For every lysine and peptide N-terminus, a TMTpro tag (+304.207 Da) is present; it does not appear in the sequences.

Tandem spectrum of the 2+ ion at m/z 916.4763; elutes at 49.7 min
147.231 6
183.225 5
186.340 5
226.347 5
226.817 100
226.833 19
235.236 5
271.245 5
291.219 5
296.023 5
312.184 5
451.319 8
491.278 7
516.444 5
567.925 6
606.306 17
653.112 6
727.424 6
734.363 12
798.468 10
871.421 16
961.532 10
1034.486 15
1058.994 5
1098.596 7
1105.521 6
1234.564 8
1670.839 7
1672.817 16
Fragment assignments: 451.319 is y1, 727.424 is y3, 798.468 is y4, 961.532 is y5, 1098.596 is y6, 491.278 is b2, 606.306 is b3, 734.363 is b4, 871.421 is b5, 1034.486 is b6, 1105.521 is b7, 1234.564 is b8
Shortlist:
1) ADDQHYAEFK | high
Mods: only the fixed ones | Precursor mass error: -0.9 ppm | Explained intensity: 36% | Protein match: Poxvirus G6 (Bd3605, Q6MHE4) | Location: 513-522 | Order taken from the database: A1-D2

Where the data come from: organism=Bdellovibrio bacteriovorus HD100. Conditions of this sample: strain: HD100 and K-12 MG1655; material: cell pellet; genotype: wild type; medium: Ca/HEPES buffer. Peptides were produced with trypsin as the protease. Acquisition instrument: Orbitrap Fusion Lumos.